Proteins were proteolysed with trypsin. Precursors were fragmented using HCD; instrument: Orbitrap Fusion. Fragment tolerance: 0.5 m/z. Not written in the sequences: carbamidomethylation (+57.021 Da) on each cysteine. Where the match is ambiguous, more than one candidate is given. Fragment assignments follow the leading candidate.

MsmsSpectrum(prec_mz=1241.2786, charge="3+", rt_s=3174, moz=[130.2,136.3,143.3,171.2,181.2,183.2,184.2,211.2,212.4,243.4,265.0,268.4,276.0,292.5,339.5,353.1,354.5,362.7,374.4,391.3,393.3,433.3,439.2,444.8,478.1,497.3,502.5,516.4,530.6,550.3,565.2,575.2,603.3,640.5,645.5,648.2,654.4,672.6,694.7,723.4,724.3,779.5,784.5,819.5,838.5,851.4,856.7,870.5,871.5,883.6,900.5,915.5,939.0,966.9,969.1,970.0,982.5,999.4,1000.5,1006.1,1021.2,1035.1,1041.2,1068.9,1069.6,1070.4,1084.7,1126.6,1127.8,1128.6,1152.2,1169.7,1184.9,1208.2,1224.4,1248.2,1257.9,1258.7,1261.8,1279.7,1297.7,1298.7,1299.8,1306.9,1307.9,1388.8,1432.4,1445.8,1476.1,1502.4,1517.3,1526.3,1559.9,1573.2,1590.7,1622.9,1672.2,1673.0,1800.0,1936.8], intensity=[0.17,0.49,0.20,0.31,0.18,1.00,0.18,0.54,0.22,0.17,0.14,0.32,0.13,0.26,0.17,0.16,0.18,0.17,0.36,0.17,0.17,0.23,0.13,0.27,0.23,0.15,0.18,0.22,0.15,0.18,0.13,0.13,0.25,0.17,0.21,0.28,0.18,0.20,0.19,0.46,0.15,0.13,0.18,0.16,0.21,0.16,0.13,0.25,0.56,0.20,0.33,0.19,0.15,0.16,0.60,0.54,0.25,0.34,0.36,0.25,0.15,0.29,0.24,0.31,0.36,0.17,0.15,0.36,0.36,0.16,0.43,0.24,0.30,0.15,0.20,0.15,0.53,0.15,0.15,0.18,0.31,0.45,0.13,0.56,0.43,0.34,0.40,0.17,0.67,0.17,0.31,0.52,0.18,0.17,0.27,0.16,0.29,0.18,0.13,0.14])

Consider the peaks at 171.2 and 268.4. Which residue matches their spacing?
Gap of 97.2 observed, consistent with residue mass 97.1 for proline (P).

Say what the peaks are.
276.0 (y2 +TR); 439.2 (y3 +Y); 723.4 (y6 +GNI); 870.5 (y7 +F); 999.4 (y8 +E); 1127.8 (y9 +K); 1297.7 (y11 +GL); 1672.2 (y14 +NLF); 1800.0 (y16 +GA); 900.5 (y16^2+); 969.1 (y17^2+ +H); 1068.9 (y19^2+ +AE); 1126.6 (y20^2+ +D); 1306.9 (y23^2+ +VFN); 871.5 (y23^3+); 1184.9 (y31^3+); 171.2 (b2 +AV); 268.4 (b3 +P); 672.6 (b6 +IYQ); 1279.7 (y11-H2O); 143.3 (a2); 516.4 (a5); 136.3 (imm. Y); 724.3 (y6 isotope); 1128.6 (y9 isotope)

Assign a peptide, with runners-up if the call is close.
AVPIYQTSSYVFNDAEHGANLFGLKEFGNIYTR
Assignment confidence: secure, 99%